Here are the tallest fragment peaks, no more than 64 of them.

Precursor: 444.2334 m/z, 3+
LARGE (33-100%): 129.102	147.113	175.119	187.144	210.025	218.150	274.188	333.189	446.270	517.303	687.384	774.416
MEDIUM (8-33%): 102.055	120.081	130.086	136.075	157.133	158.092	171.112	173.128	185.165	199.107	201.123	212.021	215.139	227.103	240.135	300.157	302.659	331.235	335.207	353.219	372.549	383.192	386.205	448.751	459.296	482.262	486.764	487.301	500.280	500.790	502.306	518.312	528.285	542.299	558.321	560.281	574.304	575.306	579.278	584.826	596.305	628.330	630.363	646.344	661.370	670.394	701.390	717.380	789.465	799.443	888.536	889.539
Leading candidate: EKIENAEADLAK, probability 99%
PTMs: none; Matched intensity: 35%; Source protein: Uncharacterized protein (KIW84_064008, A0A9D4WBJ9); Residues: 518-529; Taxon: Pisum sativum; Neutral mass: 1329.678 Da; Residues whose order the peaks leave open: E1-E4
Identified fragments: 102.055 a1+, 129.102 y1-H2O+, 130.086 y1-NH3+, 147.113 y1+, 201.123 y2-NH3+, 218.150 y2+, 240.135 b2-H2O+, 300.157 int(ADL), 331.235 y3+, 353.219 b3-H2O+, 446.270 y4+, 482.262 b4-H2O+, 500.280 b4+, 517.303 y5+, 596.305 b5-H2O+, 628.330 y6-H2O+, 646.344 y6+, 717.380 y7+

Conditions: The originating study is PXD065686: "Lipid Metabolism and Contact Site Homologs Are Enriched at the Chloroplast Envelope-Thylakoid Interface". The sample was sourced from Lathyrus oleraceus. Conditions of this sample: material: chloroplast membrane fraction; extract: sucrose gradient membrane fraction, in-gel tryptic digest. Cleavage enzyme: trypsin. Acquisition instrument: Orbitrap Eclipse.